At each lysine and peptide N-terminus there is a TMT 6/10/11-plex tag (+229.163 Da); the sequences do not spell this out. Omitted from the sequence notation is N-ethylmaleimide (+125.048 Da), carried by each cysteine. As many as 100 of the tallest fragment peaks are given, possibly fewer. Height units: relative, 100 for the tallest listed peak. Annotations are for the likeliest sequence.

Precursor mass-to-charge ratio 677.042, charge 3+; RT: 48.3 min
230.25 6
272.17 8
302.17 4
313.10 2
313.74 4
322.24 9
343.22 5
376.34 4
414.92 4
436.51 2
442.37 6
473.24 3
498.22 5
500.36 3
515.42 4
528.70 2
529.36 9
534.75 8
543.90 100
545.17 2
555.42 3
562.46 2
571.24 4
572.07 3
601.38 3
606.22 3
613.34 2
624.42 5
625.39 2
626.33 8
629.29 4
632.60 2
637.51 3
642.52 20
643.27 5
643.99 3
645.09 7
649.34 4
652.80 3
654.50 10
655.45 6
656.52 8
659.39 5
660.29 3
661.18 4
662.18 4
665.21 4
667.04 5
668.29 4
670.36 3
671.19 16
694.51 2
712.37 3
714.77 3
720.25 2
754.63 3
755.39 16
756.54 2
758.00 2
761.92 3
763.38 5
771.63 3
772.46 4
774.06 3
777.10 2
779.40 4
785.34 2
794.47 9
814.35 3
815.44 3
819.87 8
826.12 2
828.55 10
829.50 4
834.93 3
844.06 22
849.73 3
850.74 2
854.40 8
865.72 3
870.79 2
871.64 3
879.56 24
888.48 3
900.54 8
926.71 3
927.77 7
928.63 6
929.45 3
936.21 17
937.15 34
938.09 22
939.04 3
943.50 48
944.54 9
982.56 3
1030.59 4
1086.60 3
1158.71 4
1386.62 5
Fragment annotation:
ion	m/z
y2 +PR	272.17
y5²⁺ +QSR	322.24
y6 +E	772.46
y8²⁺ +QV	500.36
y9 +S	1086.60
y9²⁺	543.90
y10²⁺ +D	601.38
y13²⁺ +SLW	794.47
y14²⁺ +V	844.06
b1 +L	343.22
b2 +V	442.37
b3 +S	529.36
b4 +L	642.52
b5 +W	828.55
b6 +D	943.50
b7 +S	1030.59
b8 +Q	1158.71
b13²⁺	879.56
y5-NH3	626.33
y6-NH3	755.39
b4-H2O	624.42
parent-H2O³⁺	671.19
y6-NH3 M+1	756.54
b5 M+1	829.50
b6 M+1	944.54
Suggested sequence: LVSLWDSQVEQSRPR [99%]
Elemental formula: C86[13C]4H146N25[15N]O27 | Calculated monoisotopic mass: 2028.0955 Da | Intensity explained: 50% | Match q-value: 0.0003 | Taxon: Mus musculus

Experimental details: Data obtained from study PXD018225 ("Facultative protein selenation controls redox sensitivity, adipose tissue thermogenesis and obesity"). Sample from Mus musculus. enzyme=trypsin. MS2 spectra: CID, acquired on LTQ Orbitrap Velos. Fragment tolerance: 0.5 m/z.